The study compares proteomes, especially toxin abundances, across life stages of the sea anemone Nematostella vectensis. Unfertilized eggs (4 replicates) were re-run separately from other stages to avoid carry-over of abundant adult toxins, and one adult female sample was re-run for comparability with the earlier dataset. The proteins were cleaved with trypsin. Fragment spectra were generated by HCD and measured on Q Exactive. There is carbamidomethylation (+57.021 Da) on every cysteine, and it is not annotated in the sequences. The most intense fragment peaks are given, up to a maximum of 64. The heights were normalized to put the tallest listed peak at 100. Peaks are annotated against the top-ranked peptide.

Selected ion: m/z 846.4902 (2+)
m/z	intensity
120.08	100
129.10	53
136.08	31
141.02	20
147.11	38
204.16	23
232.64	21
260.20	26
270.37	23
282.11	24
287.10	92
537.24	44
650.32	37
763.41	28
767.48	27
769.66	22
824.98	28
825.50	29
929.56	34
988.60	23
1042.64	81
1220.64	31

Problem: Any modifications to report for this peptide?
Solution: Affirmative: carbamylation on the N-terminus.

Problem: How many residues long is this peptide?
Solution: 16 amino acid residues.

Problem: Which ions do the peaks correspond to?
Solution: 287.10 -> b3, 1042.64 -> y10, 129.10 -> y1-18, 537.24 -> b5, 147.11 -> y1, 650.32 -> b6, 929.56 -> y9, 1220.64 -> b12, 763.41 -> b7, 767.48 -> y15^2, 260.20 -> y2

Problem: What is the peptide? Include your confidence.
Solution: [+43.0058]-DGALHIIGTLADVLLK
P(correct): 0.85
Alternative assignments: none

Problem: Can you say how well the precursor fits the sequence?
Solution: The calculated value is m/z 846.4882, and the resulting error is +2.4 ppm.

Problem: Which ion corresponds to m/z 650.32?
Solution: m/z 650.32 is identified as b6, representing the first 6 residues (DGALHI), charge 1+.